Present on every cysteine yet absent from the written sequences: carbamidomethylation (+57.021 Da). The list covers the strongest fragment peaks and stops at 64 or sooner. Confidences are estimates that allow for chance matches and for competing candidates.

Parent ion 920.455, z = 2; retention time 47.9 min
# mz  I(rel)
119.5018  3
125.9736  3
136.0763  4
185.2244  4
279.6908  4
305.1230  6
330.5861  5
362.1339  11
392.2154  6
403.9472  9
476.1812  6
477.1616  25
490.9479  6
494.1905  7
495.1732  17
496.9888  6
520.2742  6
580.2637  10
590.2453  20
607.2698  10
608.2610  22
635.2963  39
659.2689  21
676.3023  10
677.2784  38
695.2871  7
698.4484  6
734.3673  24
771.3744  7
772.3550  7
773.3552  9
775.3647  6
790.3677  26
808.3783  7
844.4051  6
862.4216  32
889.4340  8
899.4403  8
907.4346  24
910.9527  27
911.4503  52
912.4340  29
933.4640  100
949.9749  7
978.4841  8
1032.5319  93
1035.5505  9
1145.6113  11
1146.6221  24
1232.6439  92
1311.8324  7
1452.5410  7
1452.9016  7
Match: Q[+0.9840]SYDISIVAQVDQTGSK (prob. 0.99)
PTMs: deamidation on Q1 | Elemental formula: C78H126N20O31 | Theoretical neutral mass: 1838.8898 Da | Intensity explained: 72% | Protein's organism: Homo sapiens | Measured neutral mass: 1838.895 Da
Assigned peaks:
  392.2154 y4+
  520.2742 y5+
  635.2963 y6+
  734.3673 y7+
  862.4216 y8+
  933.4640 y9+
  1032.5319 y10+
  1145.6113 y11+
  1232.6439 y12+
  495.1732 b4+
  608.2610 b5+
  695.2871 b6+
  808.3783 b7+
  907.4346 b8+
  978.4841 b9+
  844.4051 y8-H2O+
  362.1339 b3-H2O+
  477.1616 b4-H2O+
  590.2453 b5-H2O+
  677.2784 b6-H2O+
  790.3677 b7-H2O+
  889.4340 b8-H2O+
  580.2637 a5+
  911.4503 precursor-H2O++
  136.0763 Y immonium

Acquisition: The analysed material came from Homo sapiens. Proteins were proteolysed with trypsin. Fragmentation was carried out by HCD.